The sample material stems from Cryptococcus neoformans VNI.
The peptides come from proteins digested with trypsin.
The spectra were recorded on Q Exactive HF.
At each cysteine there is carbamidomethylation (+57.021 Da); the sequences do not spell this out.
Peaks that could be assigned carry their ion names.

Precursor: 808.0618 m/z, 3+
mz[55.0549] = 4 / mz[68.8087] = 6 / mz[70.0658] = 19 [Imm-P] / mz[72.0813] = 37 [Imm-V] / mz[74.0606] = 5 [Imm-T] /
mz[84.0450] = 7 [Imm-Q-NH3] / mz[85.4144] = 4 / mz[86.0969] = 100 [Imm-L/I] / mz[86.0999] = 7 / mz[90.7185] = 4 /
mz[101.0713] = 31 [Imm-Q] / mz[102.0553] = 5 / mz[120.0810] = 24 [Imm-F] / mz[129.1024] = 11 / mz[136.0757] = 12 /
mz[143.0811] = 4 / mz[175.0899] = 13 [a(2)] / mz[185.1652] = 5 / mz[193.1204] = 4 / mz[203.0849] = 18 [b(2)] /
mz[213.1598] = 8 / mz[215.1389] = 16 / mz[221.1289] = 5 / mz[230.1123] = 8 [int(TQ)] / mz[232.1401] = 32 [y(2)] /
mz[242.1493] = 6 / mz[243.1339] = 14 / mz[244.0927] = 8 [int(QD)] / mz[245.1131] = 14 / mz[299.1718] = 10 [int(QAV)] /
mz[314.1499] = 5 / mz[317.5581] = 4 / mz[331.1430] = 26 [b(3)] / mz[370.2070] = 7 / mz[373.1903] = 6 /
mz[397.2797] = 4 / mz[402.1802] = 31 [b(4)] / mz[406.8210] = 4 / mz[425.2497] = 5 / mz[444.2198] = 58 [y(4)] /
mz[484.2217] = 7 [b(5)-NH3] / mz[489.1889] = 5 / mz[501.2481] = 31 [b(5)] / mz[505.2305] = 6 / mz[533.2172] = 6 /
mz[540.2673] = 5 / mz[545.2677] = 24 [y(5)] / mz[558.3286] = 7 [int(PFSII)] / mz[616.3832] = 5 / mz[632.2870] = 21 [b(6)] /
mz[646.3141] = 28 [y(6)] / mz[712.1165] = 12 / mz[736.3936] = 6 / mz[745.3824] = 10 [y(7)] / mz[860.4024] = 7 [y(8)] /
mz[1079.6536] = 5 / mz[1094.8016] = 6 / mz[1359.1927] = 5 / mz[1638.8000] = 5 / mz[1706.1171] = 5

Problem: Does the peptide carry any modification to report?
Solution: No.

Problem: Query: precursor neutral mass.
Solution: In daltons, 2421.164, from (m/z − 1.00728) × 3.

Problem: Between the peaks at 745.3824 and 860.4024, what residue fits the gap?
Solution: Spacing 115.0200 -> aspartate (D), residue mass 115.0269.

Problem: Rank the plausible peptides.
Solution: AMQAVMPFSIIGSTQDVTTPDGR (99%)